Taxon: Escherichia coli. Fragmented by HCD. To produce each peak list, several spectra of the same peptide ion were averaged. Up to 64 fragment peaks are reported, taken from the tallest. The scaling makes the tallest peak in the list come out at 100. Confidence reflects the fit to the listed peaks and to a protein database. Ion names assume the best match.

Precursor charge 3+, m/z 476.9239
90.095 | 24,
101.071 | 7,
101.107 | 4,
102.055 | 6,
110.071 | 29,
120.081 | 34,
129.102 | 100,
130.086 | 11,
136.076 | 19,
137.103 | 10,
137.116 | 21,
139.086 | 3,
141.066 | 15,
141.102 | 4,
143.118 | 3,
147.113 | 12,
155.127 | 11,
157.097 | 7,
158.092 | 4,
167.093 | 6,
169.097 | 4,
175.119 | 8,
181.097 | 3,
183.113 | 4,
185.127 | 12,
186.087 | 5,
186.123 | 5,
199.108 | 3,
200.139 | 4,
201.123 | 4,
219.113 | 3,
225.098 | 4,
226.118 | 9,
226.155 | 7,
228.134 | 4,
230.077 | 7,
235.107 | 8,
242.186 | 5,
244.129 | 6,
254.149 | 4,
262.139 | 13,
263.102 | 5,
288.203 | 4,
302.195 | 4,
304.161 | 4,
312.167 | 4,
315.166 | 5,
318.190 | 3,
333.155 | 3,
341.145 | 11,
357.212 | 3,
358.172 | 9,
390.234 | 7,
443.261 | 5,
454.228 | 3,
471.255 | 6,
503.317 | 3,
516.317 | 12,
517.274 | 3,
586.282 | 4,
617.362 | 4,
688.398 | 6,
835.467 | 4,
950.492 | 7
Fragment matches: 147.11 [y1 +K]; 262.14 [y2 +D]; 390.23 [y3 +K]; 503.32 [y4 +L]; 617.36 [y5 +N]; 688.40 [y6 +A]; 835.47 [y7 +F]; 950.49 [y8 +D]; 230.08 [b3 +GGD]; 129.10 [y1-H2O]; 130.09 [y1-NH3]; 244.13 [y2-H2O]; 333.16 [int(FAN)]; 357.21 [int(LKD)]; 471.26 [int(NLKD)]; 101.11 [Imm-K]; 120.08 [Imm-F]
What it could be:
#1 GGDIK[Label:13C(6)15N(2)]DFANLKDK (very strong, 99%)
Calculated monoisotopic mass: 1427.7500 Da; Matched intensity: 40%; Backbone bonds with an ion: 9 of 12; Protein match: Glutamate/aspartate import solute-binding protein (gltI, P37902); Order not shown by the fragments: G1-D3, I4-K5